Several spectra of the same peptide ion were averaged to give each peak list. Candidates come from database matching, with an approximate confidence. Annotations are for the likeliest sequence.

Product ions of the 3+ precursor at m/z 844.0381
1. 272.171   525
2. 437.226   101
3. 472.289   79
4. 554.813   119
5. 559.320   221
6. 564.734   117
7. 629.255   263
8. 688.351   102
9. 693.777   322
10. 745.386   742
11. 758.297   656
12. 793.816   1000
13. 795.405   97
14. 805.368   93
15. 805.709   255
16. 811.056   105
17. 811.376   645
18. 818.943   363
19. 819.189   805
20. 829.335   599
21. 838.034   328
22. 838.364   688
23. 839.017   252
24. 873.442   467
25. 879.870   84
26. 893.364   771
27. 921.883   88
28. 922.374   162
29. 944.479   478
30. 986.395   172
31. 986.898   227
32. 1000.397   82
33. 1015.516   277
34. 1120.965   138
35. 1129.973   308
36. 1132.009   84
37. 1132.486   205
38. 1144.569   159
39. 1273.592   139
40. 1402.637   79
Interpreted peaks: 272.17 [y2]; 437.23 [y8²⁺]; 472.29 [y4]; 559.32 [y5]; 564.73 [b8²⁺]; 629.26 [b9²⁺]; 693.78 [b10²⁺]; 745.39 [y7]; 758.30 [b11²⁺]; 793.82 [b12²⁺]; 811.38 [parent-H3PO4³⁺]; 829.34 [b13²⁺]; 838.03 [parent-H2O³⁺]; 838.36 [parent-NH3³⁺]; 873.44 [y8]; 893.36 [b14²⁺]; 921.88 [b15²⁺]; 922.37 [b15²⁺+i]; 944.48 [y9]; 986.40 [b16²⁺]; 986.90 [b16²⁺+i]; 1000.40 [b7]; 1015.52 [y10]; 1120.97 [b19-H2O²⁺]; 1129.97 [b19²⁺]; 1144.57 [y11]; 1273.59 [y12]; 1402.64 [y13]
Interpretation: (+144.10)-RNS(+79.97)TMGEQEEEAAQGESSLPR (confidence 0.65); alternatively (+144.10)-RNST(+79.97)MGEQEEEAAQGESSLPR (confidence 0.35)
The fragments leave the site open.
Protein: Pecanex-like protein 3 (Pcnx3, Q8VI59); Protein positions: 94-114; Species: Mus musculus

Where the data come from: Organism(s): Mus musculus. How were the ions fragmented? By HCD.